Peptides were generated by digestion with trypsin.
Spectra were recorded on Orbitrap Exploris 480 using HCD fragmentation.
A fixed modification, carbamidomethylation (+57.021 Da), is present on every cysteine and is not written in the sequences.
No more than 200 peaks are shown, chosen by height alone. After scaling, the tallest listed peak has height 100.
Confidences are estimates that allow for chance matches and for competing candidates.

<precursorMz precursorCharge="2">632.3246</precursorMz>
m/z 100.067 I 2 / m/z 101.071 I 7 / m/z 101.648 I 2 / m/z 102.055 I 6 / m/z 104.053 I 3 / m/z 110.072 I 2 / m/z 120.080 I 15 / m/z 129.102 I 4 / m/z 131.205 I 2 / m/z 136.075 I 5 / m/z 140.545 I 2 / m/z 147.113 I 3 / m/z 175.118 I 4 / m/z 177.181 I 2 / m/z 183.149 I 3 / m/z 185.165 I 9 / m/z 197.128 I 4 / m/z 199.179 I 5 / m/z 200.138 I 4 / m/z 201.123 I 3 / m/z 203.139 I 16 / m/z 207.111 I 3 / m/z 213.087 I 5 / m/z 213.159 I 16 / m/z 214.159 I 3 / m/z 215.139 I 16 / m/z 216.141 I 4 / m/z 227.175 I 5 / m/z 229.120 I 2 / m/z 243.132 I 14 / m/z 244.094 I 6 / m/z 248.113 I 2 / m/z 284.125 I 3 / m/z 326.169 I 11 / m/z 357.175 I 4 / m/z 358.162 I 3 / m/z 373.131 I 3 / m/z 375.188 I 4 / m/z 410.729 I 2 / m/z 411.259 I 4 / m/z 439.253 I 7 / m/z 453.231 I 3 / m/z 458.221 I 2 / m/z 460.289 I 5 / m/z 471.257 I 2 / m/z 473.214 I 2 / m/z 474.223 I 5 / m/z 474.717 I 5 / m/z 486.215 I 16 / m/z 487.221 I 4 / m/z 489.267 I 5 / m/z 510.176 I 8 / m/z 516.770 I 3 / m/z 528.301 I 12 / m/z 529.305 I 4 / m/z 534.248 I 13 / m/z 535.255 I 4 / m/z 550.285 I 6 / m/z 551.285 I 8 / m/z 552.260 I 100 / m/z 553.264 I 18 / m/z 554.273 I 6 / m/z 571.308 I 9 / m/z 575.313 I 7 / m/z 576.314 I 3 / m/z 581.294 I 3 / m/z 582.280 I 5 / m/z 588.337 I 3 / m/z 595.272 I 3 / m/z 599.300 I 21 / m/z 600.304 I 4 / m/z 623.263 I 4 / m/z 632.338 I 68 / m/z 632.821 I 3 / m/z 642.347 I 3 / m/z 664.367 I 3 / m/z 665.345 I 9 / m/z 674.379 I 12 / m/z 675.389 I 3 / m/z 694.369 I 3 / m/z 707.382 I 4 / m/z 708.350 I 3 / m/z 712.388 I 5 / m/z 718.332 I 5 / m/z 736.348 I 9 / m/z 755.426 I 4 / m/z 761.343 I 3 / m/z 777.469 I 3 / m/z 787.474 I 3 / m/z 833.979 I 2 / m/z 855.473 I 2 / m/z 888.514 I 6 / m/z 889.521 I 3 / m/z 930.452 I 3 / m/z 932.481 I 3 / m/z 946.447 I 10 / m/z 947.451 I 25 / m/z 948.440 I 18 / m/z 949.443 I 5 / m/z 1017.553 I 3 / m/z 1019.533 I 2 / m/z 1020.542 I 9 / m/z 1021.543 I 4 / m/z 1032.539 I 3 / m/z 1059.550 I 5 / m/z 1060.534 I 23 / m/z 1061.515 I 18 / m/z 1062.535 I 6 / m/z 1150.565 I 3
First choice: LEDQIIPDIIA + an aluminium ion in place of three protons (+23.958 Da) (site open), 90%
Neutral mass: 1262.635 Da
Peak identities: 203.14 (y_2 +IA), 552.26 (y_5 +PD[+23.9581]I), 665.35 (y_6 +I), 1150.57 (y_10), 243.13 (b_2 +LE), 358.16 (b_3 +D), 486.22 (b_4 +Q), 599.30 (b_5 +I), 712.39 (b_6 +I), 948.44 (b_8 +PD[+23.9581]), 1061.52 (b_9 +I), 534.25 (y_5-H2O), 581.29 (b_5-H2O), 582.28 (b_5-NH3), 694.37 (b_6-H2O), 215.14 (a_2), 458.22 (a_4), 571.31 (a_5), 357.18 (int(DQI)), 101.07 (Q immonium), 102.06 (E immonium), 216.14 (a_2 M+1), 487.22 (b_4 M+1), 535.26 (y_5-H2O M+1), 553.26 (y_5 M+1), 600.30 (b_5 M+1), 949.44 (b_8 M+1)